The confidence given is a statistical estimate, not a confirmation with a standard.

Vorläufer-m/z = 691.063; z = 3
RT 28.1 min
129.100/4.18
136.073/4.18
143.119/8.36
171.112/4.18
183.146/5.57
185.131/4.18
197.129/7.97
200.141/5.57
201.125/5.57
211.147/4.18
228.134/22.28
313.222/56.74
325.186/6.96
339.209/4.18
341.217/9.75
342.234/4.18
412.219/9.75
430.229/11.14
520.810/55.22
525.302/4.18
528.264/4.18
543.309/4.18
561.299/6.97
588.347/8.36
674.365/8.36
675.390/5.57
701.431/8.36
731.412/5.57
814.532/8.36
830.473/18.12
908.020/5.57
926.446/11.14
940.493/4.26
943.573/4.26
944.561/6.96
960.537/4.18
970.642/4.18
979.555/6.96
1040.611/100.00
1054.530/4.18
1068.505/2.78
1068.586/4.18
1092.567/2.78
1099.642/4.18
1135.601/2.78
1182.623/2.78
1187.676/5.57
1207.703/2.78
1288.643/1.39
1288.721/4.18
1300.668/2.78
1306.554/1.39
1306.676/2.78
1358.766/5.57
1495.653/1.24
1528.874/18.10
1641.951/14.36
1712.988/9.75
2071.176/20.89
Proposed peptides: {"LGSTAIGIATSEGVILGVEKR": "highly likely"}
Mods: none; Theoretical neutral mass: 2070.1685 Da; Share of listed intensity explained: 24%; Bonds covered: 9 of 20; Observed mass: 2070.167 Da
Annotation: 143.119: a2, 171.112: b2, 412.219: b5-H2O, 430.229: b5, 525.302: b6-H2O, 543.309: b6, 588.347: y5, 701.431: y6, 979.555: y20++, 1099.642: y10, 1358.766: y13, 1528.874: y15, 1641.951: y16, 1712.988: y17, 2071.176: precursor

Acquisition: Recorded for this sample: organism: Schwanniomyces etchellsii; strain: CECT 11406; material: yeast cells. The sample was digested using trypsin. The data come from TripleTOF 6600+.